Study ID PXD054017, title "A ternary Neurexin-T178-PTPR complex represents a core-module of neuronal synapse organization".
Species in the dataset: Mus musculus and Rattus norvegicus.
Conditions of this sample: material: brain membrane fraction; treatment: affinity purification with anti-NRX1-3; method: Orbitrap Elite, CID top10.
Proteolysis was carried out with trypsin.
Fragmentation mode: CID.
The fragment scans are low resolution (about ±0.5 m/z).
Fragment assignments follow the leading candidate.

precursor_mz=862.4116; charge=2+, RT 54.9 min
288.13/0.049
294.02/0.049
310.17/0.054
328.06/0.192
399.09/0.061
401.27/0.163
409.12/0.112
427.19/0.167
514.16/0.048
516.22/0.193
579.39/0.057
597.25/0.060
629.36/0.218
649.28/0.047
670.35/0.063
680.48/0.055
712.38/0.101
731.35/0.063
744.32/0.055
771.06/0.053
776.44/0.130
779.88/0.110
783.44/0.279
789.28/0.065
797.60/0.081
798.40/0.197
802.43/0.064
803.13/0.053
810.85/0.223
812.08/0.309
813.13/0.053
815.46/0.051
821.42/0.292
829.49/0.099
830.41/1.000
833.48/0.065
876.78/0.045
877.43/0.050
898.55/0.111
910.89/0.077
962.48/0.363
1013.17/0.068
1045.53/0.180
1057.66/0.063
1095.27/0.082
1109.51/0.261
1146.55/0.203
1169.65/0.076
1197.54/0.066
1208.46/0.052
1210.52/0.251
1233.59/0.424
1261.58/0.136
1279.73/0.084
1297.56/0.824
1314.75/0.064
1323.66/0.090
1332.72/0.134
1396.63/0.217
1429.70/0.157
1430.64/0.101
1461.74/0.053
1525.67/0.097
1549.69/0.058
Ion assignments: 288.13 is y2, 310.17 is b3-H2O, 328.06 is b3, 399.09 is a4, 401.27 is y3, 409.12 is b4-H2O, 427.19 is b4, 514.16 is b5, 516.22 is y4, 597.25 is b6-H2O, 629.36 is y5, 649.28 is y11++, 744.32 is b7-H2O, 776.44 is y6, 812.08 is y14++, 829.49 is y7-H2O, 830.41 is y7-NH3, 877.43 is b8, 962.48 is y8, 1095.27 is b10, 1109.51 is y9, 1208.46 is b11, 1210.52 is y10, 1297.56 is y11, 1323.66 is b12, 1396.63 is y12, 1525.67 is y13, 1549.69 is b14
Candidate: TPEVSTM(ox)DAM(ox)LDLIR (0.99)
Calculated monoisotopic mass: 1722.8168 Da; Error: -4.7 ppm; Share of listed intensity explained: 57%; Bond coverage: 14 of 14; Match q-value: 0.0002; Protein: Excitatory amino acid transporter 3 (Slc1a1, P51906); Neutral mass: 1722.809 Da; Order taken from the database: none